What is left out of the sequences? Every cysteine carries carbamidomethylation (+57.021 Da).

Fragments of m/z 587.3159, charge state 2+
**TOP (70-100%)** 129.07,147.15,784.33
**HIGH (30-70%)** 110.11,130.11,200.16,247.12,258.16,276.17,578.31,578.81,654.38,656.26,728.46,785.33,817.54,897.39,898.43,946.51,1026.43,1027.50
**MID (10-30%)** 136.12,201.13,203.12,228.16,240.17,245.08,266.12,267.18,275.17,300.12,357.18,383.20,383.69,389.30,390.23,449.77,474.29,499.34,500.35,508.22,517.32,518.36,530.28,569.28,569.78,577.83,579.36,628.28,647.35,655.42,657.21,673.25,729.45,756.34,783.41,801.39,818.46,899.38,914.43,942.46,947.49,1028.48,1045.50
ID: NLEGLENTRK
Match confidence: confident, 99%
Molecular formula: C48H84N16O18; Mass error: +2.0 ppm; Matched intensity: 32%; Backbone bonds with an ion: 6 of 9; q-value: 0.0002; Order taken from the database: G4-L5, N7-R9
Assignments: {"147.15": "y1", "129.07": "y1-H2O", "578.31": "precursor-H2O 2+", "946.51": "y8", "200.16": "a2", "656.26": "b6", "817.54": "y7", "228.16": "b2", "500.35": "y4-H2O", "657.21": "b6 iso1", "947.49": "y8 iso1", "818.46": "y7 iso1", "518.36": "y4", "357.18": "b3", "647.35": "y5", "530.28": "y9 2+", "499.34": "a5"}

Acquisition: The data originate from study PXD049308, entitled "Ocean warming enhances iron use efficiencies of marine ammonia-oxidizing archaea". The sample was taken from Nitrosopumilus maritimus SCM1. Sample conditions: strain: SCM1; material: whole cells; medium: trace metal clean medium with 1 mM ammonia. Enzyme used for proteolysis: trypsin. Instrument of acquisition: Orbitrap Fusion. Fragment m/z values are accurate only to about 0.5.